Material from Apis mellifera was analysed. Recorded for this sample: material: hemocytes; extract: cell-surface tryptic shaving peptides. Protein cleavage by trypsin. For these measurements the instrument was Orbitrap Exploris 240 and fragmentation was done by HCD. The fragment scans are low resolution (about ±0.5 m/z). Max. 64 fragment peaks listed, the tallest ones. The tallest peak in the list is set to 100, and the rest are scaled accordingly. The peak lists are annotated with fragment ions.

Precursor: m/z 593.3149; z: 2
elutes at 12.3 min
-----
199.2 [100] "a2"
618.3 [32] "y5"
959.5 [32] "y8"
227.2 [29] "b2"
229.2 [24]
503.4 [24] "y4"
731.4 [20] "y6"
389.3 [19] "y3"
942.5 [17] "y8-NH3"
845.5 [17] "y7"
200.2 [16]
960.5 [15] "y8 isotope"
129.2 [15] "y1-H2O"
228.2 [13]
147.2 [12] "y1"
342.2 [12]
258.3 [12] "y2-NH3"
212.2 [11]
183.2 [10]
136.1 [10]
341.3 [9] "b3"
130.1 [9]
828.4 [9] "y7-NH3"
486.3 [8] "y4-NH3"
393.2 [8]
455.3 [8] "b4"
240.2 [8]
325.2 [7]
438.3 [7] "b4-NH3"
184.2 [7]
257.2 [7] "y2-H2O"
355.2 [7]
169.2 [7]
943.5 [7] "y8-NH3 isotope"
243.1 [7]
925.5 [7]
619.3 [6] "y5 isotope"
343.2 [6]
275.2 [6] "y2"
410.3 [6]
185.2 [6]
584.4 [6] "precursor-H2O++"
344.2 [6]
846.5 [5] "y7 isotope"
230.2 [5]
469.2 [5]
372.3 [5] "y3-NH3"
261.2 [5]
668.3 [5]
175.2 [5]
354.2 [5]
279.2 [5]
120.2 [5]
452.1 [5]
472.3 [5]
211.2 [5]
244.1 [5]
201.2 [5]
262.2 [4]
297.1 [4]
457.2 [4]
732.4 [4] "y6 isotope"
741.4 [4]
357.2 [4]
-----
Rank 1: LLNNLDNNQK (confidence 99%)
PTMs: none | Molecular formula: C49H84N16O18 | Monoisotopic mass: 1184.6149 Da | Precursor error: +0.3 ppm | Bond coverage: 8 of 9 | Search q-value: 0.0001 | Neutral mass: 1184.615 Da | Order not fixed by the main ion series: none